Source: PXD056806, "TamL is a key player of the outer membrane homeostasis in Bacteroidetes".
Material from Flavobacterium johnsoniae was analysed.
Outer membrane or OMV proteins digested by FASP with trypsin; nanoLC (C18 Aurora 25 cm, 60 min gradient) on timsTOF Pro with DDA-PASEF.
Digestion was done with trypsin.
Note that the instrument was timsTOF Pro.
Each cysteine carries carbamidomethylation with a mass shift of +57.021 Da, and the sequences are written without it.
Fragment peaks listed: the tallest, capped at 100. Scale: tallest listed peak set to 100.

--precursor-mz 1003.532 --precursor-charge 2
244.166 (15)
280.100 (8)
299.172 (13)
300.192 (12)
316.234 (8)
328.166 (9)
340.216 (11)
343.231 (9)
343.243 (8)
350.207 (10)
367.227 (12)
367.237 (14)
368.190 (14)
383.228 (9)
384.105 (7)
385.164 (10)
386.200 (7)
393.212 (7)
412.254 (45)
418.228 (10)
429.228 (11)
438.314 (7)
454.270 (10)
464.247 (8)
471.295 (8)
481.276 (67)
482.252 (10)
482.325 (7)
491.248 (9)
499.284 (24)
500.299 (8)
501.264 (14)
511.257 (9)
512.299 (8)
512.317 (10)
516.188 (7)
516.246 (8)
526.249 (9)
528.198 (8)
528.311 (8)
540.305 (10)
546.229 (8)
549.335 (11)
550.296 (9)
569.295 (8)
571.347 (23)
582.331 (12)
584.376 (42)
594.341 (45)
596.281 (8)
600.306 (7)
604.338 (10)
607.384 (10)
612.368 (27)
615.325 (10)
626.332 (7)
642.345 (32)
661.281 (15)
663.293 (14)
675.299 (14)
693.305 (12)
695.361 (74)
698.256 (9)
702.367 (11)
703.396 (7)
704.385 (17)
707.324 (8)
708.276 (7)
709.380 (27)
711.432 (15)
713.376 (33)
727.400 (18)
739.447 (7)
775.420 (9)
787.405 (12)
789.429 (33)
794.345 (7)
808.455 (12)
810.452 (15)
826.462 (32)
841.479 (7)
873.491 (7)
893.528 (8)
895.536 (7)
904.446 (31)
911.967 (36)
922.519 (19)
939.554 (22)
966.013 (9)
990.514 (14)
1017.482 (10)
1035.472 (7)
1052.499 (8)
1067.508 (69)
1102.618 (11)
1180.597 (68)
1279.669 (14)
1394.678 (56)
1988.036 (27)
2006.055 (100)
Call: IALNSIDVLYDSMEVVPK, probability 0.99
PTMs: none
Share of listed intensity explained: 47%
Bonds covered: 11 of 17
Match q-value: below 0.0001
Protein match: Membrane fusion protein, multidrug efflux system (SAMN05444388_104358, A0A1M5MYU6)
Location: 353-370
Precursor neutral mass: 2005.049 Da
Order not shown by the fragments: I1-N4, S12-M13, E14-V15, P17-K18
Marked peaks: {"244.166": "y2", "299.172": "internal ALN", "343.231": "y3", "412.254": "b4", "471.295": "a5", "481.276": "b5-H2O", "482.252": "b5-NH3", "491.248": "internal DVLY", "499.284": "b5", "571.347": "y5", "584.376": "a6", "612.368": "b6", "709.380": "b7-H2O", "727.400": "b7", "789.429": "y7", "808.455": "b8-H2O", "826.462": "b8", "904.446": "y8", "922.519": "b9-NH3", "939.554": "b9", "1067.508": "y9", "1102.618": "b10", "1180.597": "y10", "1279.669": "y11", "1394.678": "y12", "2006.055": "parent"}